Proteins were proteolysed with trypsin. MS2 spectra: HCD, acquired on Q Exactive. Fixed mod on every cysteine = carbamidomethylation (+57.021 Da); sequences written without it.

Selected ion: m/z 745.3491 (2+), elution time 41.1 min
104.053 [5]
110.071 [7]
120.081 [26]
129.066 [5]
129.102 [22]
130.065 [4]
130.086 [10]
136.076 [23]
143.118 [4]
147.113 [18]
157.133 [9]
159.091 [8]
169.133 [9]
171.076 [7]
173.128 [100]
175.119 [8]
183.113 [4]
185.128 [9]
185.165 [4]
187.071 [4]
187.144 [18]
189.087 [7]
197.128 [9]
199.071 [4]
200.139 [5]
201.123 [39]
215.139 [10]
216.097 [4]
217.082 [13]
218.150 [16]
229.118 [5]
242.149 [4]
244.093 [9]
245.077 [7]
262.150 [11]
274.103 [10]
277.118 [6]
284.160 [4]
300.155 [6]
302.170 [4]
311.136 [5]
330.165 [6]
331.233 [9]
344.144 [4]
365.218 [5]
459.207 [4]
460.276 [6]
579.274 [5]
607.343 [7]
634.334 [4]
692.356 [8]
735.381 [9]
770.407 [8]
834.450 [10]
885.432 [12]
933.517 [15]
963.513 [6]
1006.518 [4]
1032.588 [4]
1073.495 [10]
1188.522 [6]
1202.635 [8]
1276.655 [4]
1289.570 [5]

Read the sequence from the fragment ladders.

The precursor m/z of 745.3491 at charge 2+ translates to a neutral mass of 1488.684 Da.

y series, C-terminal residue first, counted from water plus a proton (19.018):
y1 147.113: +128.095 = K
y2 218.150: +71.037 = A
y3 331.233: +113.083 = L/I
y4 460.276: +129.043 = E
y5 607.343: +147.067 = F
y6 770.407: +163.064 = Y
y7 885.432: +115.025 = D
y9 1073.495: +188.063 = maybe G + M, or S + T; order not shown
y10 1188.522: +115.027 = D
y11 1289.570: +101.048 = T
Gap between the last y ion and the whole peptide (MH+): 200.12 = maybe L/I + S, or T + V; order not shown

b-ion ladder, read starting at the N-terminus, from a single proton (1.007):
b2 201.123: +200.116 = maybe L/I + S, or T + V; order not shown
b3 302.170: +101.047 = T

What the steps support is (200.116 Da)TD(188.063 Da)DYFELAK; they leave the rest open. Leu and Ile weigh the same, so both are written L.

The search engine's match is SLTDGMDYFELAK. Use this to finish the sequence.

- SL: calculated 200.116, observed 200.116
- GM: calculated 188.062, observed 188.063
Calculated mass 1488.681 Da; observed 1488.684 Da.

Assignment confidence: 0.99
Peak assignments:
147.11,y1
218.15,y2
331.23,y3
460.28,y4
607.34,y5
770.41,y6
885.43,y7
1073.50,y9
1188.52,y10
1289.57,y11
201.12,b2
302.17,b3
129.10,y1-H2O
130.09,y1-NH3
200.14,y2-H2O
183.11,b2-H2O
284.16,b3-H2O
173.13,a2
157.13,internal LA-CO
185.13,internal LA
187.14,internal LT-CO
189.09,internal TD-CO
197.13,internal LT-H2O
199.07,internal TD-H2O
215.14,internal LT
217.08,internal TD
274.10,internal TDG
277.12,internal FE
311.14,internal YF
330.17,internal LTD
104.05,M immonium
120.08,F immonium
136.08,Y immonium